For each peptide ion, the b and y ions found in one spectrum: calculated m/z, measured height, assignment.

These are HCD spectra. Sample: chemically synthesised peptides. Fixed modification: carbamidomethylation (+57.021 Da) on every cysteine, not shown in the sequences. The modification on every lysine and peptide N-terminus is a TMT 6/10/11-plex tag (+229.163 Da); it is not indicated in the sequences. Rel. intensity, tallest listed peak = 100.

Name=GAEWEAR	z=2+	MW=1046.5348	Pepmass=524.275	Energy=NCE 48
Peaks
175.119/100 y1
246.156/62 y2
287.192/19 b1
358.229/32 b2
375.199/6 y3
487.271/95 b3
561.278/16 y4
673.351/22 b4
690.321/2 y5
761.358/2 y6
802.393/8 b5

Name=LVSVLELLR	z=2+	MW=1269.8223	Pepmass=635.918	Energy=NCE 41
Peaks
175.119/100 y1
288.203/9 y2
343.254/57 b1
401.287/36 y3
442.323/29 b2
529.355/41 b3
628.423/71 b4
643.414/9 y5
741.507/54 b5
829.514/34 y7
870.550/88 b6
928.583/43 y8
983.634/16 b7

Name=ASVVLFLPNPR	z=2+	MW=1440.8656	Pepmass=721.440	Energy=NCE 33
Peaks
175.119/16 y1
272.172/45 y2
301.207/82 b1
388.239/54 b2
483.267/62 y4
487.308/69 b3
586.376/77 b4
596.352/28 y5
699.460/100 b5
743.420/54 y6
846.529/87 b6
856.504/55 y7
955.572/57 y8
959.613/93 b7
1054.641/23 y9
1056.666/4 b8
1141.673/56 y10
1170.708/13 b9

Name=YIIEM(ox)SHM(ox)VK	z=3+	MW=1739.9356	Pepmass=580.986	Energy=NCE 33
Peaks
311.693/2 y3(2+)
376.276/69 y1
380.223/38 y4(2+)
393.234/12 b1
423.739/10 y5(2+)
475.344/100 y2
497.257/5 y6(2+)
506.318/27 b2
561.778/2 y7(2+)
618.320/2 y8(2+)
619.402/30 b3
622.380/48 y3
633.807/15 b8(2+)
674.862/2 y9(2+)
683.341/2 b9(2+)
748.444/37 b4
759.438/4 y4
846.471/2 y5
895.480/12 b5
982.512/15 b6

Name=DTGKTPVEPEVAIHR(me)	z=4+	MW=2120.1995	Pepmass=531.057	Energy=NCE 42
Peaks
189.135/47 y1
255.661/4 y4(2+)
326.194/12 y2
345.197/26 b1
418.243/10 y7(2+)
430.766/46 b4(2+)
439.278/20 y3
446.245/9 b2
481.290/100 b5(2+)
503.266/14 b3
510.315/52 y4
529.816/7 b6(2+)
579.350/49 b7(2+)
609.383/33 y5
643.871/62 b8(2+)
692.398/5 b9(2+)
738.426/15 y6
756.919/16 b10(2+)
835.478/27 y7